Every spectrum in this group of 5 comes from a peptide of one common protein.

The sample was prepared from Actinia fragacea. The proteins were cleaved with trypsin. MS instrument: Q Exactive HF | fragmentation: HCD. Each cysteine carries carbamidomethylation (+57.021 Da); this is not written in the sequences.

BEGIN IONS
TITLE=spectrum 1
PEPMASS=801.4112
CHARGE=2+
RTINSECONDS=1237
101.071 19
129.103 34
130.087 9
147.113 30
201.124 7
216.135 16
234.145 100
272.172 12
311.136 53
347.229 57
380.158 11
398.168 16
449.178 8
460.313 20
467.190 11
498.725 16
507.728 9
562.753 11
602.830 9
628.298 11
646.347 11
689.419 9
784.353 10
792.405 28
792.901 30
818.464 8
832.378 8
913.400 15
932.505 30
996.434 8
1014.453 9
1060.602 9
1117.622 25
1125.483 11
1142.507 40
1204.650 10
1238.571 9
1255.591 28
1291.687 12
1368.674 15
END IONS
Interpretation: [-17.0265]-QAQSSGKNETQIISK
Certainty: firm, 99%
Interpreted peaks: imm(Q) = 101.071, y1-H2O = 129.103, y1-NH3 = 130.087, y1 = 147.113, internal IS = 201.124, y2-H2O = 216.135, y2 = 234.145, b3 = 311.136, y3 = 347.229, b4-H2O = 380.158, b4 = 398.168, y4 = 460.313, b5-H2O = 467.190, b10-H2O++ = 498.725, b10++ = 507.728, b11-H2O++ = 562.753, y11++ = 602.830, b12++ = 628.298, y12++ = 646.347, y6 = 689.419, b8 = 784.353, p-H2O++ = 792.405, p-NH3++ = 792.901, y7 = 818.464, b9 = 913.400, y8 = 932.505, b10-H2O = 996.434, b10 = 1014.453, y9 = 1060.602, y10 = 1117.622, b11-NH3 = 1125.483, b11 = 1142.507, y11 = 1204.650, b12-NH3 = 1238.571, b12 = 1255.591, y12 = 1291.687, b13 = 1368.674

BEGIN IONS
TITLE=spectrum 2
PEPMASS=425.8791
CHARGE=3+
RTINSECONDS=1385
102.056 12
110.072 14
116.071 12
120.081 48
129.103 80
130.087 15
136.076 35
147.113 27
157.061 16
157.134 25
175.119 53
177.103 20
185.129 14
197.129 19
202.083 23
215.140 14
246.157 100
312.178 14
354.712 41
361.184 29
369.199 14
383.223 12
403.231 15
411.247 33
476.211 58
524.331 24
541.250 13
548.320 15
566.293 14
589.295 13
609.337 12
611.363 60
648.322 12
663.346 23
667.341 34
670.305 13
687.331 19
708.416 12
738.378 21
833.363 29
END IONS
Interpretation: SNLKDELDDAR
Certainty: firm, 99%
Interpreted peaks: imm(E) = 102.056, y1 = 175.119, b2 = 202.083, y2 = 246.157, y3 = 361.184, y4 = 476.211, y5 = 589.295, b6-NH3 = 670.305, b6 = 687.331, y7 = 833.363

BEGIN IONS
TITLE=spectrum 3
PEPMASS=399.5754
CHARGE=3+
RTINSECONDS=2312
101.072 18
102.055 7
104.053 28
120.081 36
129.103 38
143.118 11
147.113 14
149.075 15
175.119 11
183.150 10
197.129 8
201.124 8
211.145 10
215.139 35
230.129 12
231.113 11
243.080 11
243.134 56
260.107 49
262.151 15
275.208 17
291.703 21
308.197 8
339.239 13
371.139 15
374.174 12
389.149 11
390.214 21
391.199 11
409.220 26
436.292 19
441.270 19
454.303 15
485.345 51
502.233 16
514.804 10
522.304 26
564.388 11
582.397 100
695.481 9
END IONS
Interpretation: LEMQIPPLKK
Certainty: firm, 99%
Interpreted peaks: imm(Q) = 101.072, imm(E) = 102.055, imm(M) = 104.053, y1-H2O = 129.103, y1 = 147.113, internal IP-CO = 183.150, internal IP = 211.145, a2 = 215.139, b2 = 243.134, internal MQ = 260.107, y2 = 275.208, y5++ = 291.703, internal IPP = 308.197, internal PLK = 339.239, internal EMQ-H2O = 371.139, b3 = 374.174, internal EMQ = 389.149, internal PPLK = 436.292, y4 = 485.345, b4 = 502.233, y5 = 582.397, y6 = 695.481

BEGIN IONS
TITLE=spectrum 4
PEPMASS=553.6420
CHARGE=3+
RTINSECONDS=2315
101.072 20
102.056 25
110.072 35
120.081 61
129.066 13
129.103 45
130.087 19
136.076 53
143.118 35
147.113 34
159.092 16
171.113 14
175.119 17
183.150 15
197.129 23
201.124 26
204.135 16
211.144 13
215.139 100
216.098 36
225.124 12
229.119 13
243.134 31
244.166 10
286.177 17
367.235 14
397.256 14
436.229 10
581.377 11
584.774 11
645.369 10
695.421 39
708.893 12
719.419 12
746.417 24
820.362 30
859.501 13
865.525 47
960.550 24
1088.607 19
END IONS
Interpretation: LESQIQTLTNLRDK
Certainty: firm, 99%
Interpreted peaks: imm(Q) = 101.072, imm(E) = 102.056, y1-H2O = 129.103, y1-NH3 = 130.087, y1 = 147.113, a2 = 215.139, b2-H2O = 225.124, b2 = 243.134, y5 = 645.369, y12++ = 708.893, y6 = 746.417, y7 = 859.501, y8 = 960.550, y9 = 1088.607

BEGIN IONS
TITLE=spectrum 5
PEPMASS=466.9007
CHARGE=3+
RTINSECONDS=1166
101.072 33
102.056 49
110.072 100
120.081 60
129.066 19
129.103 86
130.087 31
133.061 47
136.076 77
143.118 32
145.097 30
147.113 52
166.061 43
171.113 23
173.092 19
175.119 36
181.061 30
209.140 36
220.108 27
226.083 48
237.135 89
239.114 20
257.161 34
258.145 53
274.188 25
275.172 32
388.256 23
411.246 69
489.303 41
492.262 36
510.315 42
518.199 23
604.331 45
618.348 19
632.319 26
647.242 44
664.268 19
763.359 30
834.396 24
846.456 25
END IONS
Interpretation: ENATHEIDTLQK
Certainty: firm, 99%
Interpreted peaks: imm(Q) = 101.072, a1 = 102.056, imm(H) = 110.072, y1-H2O = 129.103, y1-NH3 = 130.087, y1 = 147.113, b2-H2O = 226.083, y2-H2O = 257.161, y2-NH3 = 258.145, y2 = 275.172, y3 = 388.256, y4 = 489.303, y8++ = 492.262, y5 = 604.331, b6-H2O = 664.268, y7 = 846.456

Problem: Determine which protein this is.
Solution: Major antigen-like (LOC116302482, A0A6P8ILJ0, Actinia tenebrosa).